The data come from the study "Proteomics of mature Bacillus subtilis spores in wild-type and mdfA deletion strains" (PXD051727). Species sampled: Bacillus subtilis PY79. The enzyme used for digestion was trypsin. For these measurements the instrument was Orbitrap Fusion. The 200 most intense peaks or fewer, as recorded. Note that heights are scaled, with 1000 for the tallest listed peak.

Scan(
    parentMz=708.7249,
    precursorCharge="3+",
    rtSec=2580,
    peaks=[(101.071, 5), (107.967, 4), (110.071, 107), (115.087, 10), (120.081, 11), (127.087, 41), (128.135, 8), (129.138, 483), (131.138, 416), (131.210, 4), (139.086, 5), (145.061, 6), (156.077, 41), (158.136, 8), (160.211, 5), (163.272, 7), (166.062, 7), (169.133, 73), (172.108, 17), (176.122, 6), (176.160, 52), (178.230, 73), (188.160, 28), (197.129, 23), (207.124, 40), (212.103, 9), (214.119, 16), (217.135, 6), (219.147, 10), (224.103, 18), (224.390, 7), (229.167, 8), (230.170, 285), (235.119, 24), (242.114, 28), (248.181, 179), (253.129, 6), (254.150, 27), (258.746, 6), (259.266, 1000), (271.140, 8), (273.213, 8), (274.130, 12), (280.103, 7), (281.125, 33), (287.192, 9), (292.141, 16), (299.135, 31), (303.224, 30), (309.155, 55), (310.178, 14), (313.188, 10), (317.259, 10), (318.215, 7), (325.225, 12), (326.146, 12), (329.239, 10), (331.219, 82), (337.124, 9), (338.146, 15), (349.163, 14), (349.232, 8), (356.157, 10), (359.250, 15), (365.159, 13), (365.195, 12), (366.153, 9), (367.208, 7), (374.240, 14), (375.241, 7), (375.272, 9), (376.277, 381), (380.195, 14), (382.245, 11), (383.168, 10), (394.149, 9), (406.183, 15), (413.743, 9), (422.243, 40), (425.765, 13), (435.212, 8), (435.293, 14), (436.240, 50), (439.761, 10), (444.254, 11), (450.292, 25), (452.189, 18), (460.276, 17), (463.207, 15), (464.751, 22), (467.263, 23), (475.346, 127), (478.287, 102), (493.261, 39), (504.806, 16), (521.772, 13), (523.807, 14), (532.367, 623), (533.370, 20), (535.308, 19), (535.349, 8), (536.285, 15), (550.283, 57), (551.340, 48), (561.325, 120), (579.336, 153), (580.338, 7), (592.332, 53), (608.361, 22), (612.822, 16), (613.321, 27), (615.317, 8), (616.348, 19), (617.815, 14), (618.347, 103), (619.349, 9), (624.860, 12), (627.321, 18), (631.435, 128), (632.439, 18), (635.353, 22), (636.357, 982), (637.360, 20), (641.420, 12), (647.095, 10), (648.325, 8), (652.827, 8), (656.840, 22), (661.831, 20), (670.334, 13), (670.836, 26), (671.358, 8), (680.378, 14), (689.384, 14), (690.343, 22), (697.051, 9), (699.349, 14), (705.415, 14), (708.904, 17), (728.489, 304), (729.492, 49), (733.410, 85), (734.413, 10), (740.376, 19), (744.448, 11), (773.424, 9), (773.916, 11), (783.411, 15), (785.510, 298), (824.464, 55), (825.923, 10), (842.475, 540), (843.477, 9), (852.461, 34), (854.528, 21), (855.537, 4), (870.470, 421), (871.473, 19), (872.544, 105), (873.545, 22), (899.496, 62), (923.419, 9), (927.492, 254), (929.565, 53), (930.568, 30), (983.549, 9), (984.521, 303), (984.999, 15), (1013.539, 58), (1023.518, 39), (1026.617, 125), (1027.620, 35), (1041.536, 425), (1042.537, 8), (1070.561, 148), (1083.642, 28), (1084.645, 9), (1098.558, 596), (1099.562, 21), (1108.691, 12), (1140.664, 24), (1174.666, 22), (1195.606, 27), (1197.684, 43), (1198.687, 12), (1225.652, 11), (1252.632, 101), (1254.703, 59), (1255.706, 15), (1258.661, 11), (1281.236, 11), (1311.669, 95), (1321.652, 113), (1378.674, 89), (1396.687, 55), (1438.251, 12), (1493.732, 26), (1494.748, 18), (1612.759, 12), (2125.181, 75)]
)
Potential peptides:
- (+229.16)-TFTGPHGGGGPGSGPVGVK(+229.16)	high, 99%
Formula: C89[13C]8H152N24[15N]2O27; Precursor error: -0.0 ppm; Explained intensity: 75%; Bonds covered: 18 of 18; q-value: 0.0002; Source protein: Probable glycine dehydrogenase (decarboxylating) subunit 2 (gcvPB, P54377); Protein positions: 274-292; Taxon: Bacillus subtilis; Precursor neutral mass: 2123.153 Da; Residues whose order the peaks leave open: none
Peak annotations:
* 636.357 = b4
* 532.367 = y3
* 1098.558 = b10
* 842.475 = a6
* 129.138 = reporter
* 1041.536 = b9
* 870.470 = b6
* 131.138 = reporter
* 376.277 = y1
* 728.489 = y5
* 984.521 = b8
* 785.510 = y6
* 230.170 = cleaved tag
* 927.492 = b7
* 579.336 = b3
* 1070.561 = a10
* 631.435 = y4
* 475.346 = y2
* 1026.617 = y9
* 561.325 = b3-H2O
* 1321.652 = b13-H2O
* 110.071 = imm H
* 872.544 = y7
* 618.347 = b4-H2O
* 478.287 = b2
* 1252.632 = b12
* 1378.674 = b14-H2O
* 733.410 = b5
* 331.219 = b1
* 169.133 = PV-CO internal
* 899.496 = a7
* 1254.703 = y13
* 1013.539 = a9
* 1396.687 = b14
* 929.565 = y8
* 729.492 = y5 M+1
* 551.340 = a3
* 1197.684 = y12
* 207.124 = PH-CO internal
* 1023.518 = b9-H2O
* 1027.620 = y9 M+1
* 852.461 = b6-H2O
* 299.135 = GPGS internal
* 303.224 = a1
* 930.568 = y8 M+1
* 242.114 = PGS internal
* 1083.642 = y10
* 254.150 = GPV internal
* 1195.606 = b11
* 1493.732 = b15
* 450.292 = a2
* 235.119 = PH internal
* 1140.664 = y11
* 197.129 = PV internal
* 608.361 = a4
* 873.545 = y7 M+1
* 854.528 = y7-H2O
* 1099.562 = b10 M+1
* 533.370 = y3 M+1
* 637.360 = b4 M+1
* 871.473 = b6 M+1
* 1494.748 = b15 M+1
* 632.439 = y4 M+1
* 224.103 = PGS-H2O internal
* 460.276 = b2-H2O
* 292.141 = GPH internal
* 504.806 = y9-H2O++
* 406.183 = PHGGG internal
* 463.207 = PHGGGG internal
* 359.250 = y1-NH3
* 1255.706 = y13 M+1
* 705.415 = a5
* 349.163 = GPHG internal
* 617.815 = b12-H2O++
* 670.334 = b13++
* 1198.687 = y12 M+1
* 120.081 = imm F
* 734.413 = b5 M+1
* 212.103 = GGP internal
* 1084.645 = y10 M+1
* 773.424 = y16++
* 619.349 = b4-H2O M+1
* 843.477 = a6 M+1
* 128.135 = reporter
* 1042.537 = b9 M+1
* 580.338 = b3 M+1
* 145.061 = GS internal
* 855.537 = y7-H2O M+1